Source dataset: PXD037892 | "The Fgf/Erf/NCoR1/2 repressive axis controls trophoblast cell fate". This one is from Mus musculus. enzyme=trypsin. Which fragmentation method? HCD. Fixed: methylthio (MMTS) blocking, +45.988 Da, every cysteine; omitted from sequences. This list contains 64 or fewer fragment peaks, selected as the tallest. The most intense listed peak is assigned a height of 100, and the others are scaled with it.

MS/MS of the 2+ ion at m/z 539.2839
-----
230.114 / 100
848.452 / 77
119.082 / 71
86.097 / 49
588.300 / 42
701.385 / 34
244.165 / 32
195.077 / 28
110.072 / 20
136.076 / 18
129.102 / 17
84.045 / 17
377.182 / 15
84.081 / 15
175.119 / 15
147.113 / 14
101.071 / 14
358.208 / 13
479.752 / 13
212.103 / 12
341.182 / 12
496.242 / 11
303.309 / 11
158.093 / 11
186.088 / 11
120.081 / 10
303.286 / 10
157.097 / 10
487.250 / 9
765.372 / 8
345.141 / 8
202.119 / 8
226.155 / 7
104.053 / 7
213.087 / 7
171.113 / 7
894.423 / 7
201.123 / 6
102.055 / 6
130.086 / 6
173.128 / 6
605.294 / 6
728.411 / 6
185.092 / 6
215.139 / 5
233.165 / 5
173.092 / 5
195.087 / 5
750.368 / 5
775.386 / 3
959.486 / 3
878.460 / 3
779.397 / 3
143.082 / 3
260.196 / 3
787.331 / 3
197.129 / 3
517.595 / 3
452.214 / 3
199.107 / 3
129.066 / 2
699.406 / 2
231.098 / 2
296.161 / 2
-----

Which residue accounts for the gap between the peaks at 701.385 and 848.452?
gap=147.067; residue=phenylalanine (F); residue mass=147.068

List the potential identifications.
TQFLTENPK
Reliability: 99%

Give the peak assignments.
84.05: immonium E-H2O | 84.08: immonium K-NH3 | 86.10: immonium L/I | 101.07: immonium Q | 102.06: immonium E | 120.08: immonium F | 129.10: y1-H2O | 130.09: y1-NH3 | 147.11: y1 | 197.13: internal-LT-H2O | 202.12: a2 | 212.10: b2-H2O | 213.09: b2-NH3 | 215.14: internal-LT | 226.16: y2-H2O | 230.11: b2 | 231.10: internal-TE | 244.17: y2 | 341.18: y3-NH3 | 345.14: internal-TEN | 358.21: y3 | 377.18: b3 | 479.75: y8-H2O^2+ | 487.25: y4 | 588.30: y5 | 701.39: y6 | 848.45: y7 | 959.49: y8-NH3

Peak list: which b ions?
b2 and b3.

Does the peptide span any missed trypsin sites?
No site was missed.